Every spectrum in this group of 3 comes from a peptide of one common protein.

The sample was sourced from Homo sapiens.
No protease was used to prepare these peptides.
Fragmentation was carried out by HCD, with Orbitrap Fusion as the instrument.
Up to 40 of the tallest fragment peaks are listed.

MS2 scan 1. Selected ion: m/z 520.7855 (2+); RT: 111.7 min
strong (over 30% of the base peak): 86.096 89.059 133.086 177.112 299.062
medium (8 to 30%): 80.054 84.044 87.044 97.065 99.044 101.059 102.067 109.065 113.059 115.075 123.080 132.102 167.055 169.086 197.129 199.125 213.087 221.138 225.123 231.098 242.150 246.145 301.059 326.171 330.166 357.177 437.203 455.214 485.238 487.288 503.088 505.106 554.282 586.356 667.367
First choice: (pyro)-QLTEVLQNL - 99%
Ion assignments:
84.044  a1
86.096  immonium L/I
132.102  y1
197.129  a2
225.123  b2
246.145  y2
326.171  b3
330.166  internal TEV
357.177  y3-NH3
437.203  b4-H2O
455.214  b4
487.288  y4
554.282  b5
586.356  y5
667.367  b6

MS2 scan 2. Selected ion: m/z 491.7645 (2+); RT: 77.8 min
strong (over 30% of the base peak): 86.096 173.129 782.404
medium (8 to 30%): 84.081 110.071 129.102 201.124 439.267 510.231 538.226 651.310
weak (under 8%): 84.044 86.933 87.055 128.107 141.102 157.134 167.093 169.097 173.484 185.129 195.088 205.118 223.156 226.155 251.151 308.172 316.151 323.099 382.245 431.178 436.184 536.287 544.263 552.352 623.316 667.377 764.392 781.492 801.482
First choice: SIDDIGHLI - 99%
Ion assignments:
86.096  immonium L/I
110.071  immonium H
167.093  internal GH-CO
173.129  a2
195.088  internal GH
201.124  b2
223.156  internal HL-CO
251.151  internal HL
308.172  internal IGH
316.151  b3
382.245  y3
431.178  b4
439.267  y4
544.263  b5
552.352  y5
667.377  y6
764.392  y7-H2O
782.404  y7

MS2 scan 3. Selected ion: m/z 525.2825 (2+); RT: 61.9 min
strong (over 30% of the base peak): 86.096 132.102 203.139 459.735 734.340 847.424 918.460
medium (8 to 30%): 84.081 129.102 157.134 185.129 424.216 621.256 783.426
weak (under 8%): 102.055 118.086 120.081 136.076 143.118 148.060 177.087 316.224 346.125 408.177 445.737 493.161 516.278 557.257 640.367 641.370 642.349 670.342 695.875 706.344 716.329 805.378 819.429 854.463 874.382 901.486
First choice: KM(ox)SEEILAL - 99%
Ion assignments:
84.081  immonium K-NH3
86.096  immonium L/I
102.055  immonium E
132.102  y1
185.129  y2-H2O
203.139  y2
316.224  y3
346.125  internal SEE
424.216  b7^2
459.735  b8^2
493.161  internal M(ox)SEE
516.278  parent-H2O^2
557.257  b5-CH4SO
621.256  b5
670.342  b6-CH4SO
706.344  a6
716.329  b6-H2O
734.340  b6
783.426  b7-CH4SO
819.429  a7
847.424  b7
854.463  b8-CH4SO
918.460  b8

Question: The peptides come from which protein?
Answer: Tetratricopeptide repeat protein 17 (TTC17, Q96AE7).

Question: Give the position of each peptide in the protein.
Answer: SIDDIGHLI (207-215), KMSEEILAL (770-778), QLTEVLQNL (979-987).

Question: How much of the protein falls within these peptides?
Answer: 2%, that is 27 of 1141 residues.